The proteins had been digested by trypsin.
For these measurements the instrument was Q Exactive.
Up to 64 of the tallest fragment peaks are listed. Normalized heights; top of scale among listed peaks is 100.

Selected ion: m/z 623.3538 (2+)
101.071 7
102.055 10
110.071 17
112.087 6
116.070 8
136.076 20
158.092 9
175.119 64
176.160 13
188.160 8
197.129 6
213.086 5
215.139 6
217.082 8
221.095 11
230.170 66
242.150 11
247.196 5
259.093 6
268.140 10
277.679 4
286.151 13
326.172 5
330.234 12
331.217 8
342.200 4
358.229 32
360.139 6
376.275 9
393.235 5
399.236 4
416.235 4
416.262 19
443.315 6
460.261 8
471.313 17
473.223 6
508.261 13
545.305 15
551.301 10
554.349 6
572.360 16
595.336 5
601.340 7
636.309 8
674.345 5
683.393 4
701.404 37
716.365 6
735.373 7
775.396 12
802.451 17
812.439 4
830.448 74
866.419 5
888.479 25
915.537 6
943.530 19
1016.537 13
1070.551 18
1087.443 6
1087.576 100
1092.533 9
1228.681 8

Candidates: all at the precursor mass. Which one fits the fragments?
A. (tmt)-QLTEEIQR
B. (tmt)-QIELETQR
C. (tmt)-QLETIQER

A

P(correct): 0.99
Interpreted peaks:
m/z 175.12: y1
m/z 416.26: y3
m/z 545.31: y4
m/z 674.35: y5
m/z 775.40: y6
m/z 888.48: y7
m/z 358.23: b1
m/z 471.31: b2
m/z 572.36: b3
m/z 701.40: b4
m/z 830.45: b5
m/z 943.53: b6
m/z 158.09: y1-NH3
m/z 286.15: y2-NH3
m/z 399.24: y3-NH3
m/z 554.35: b3-H2O
m/z 683.39: b4-H2O
m/z 812.44: b5-H2O
m/z 330.23: a1
m/z 443.32: a2
m/z 802.45: a5
m/z 915.54: a6
m/z 197.13: internal LT-H2O
m/z 215.14: internal LT
m/z 242.15: internal IQ
m/z 259.09: internal EE
m/z 360.14: internal TEE
m/z 473.22: internal LTEE
m/z 101.07: Q immonium
m/z 102.06: E immonium
m/z 112.09: R-NH3 immonium
m/z 230.17: tag ion